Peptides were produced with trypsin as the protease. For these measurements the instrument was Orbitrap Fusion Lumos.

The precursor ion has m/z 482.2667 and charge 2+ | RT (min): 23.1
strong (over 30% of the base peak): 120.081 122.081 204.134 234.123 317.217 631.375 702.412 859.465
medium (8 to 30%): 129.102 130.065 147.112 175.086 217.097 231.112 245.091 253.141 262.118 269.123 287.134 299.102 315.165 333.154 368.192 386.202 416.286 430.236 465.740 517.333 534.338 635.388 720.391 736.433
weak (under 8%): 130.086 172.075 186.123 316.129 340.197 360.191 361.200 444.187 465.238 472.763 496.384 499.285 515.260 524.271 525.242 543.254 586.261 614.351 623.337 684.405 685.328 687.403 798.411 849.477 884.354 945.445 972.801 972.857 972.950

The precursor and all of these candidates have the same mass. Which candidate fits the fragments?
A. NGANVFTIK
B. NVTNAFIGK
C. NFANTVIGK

C fits best. In terms of matched b and y ions, the counts are 2 for A, 5 for B and 10 for C.

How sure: secure, 99%
Fragment annotation: {"234.123": "a2+", "702.412": "y7+", "120.081": "Imm-F", "317.217": "y3+", "631.375": "y6+", "204.134": "y2+", "262.118": "b2+", "147.112": "y1+", "386.202": "internal ANTV", "129.102": "y1-H2O+", "416.286": "y4+", "287.134": "internal ANT", "269.123": "internal ANT-H2O", "517.333": "y5+", "315.165": "internal NTV", "245.091": "b2-NH3+", "333.154": "b3+", "186.123": "y2-H2O+", "130.086": "y1-NH3+", "849.477": "y8+", "316.129": "b3-NH3+", "614.351": "y6-NH3+", "684.405": "y7-H2O+"}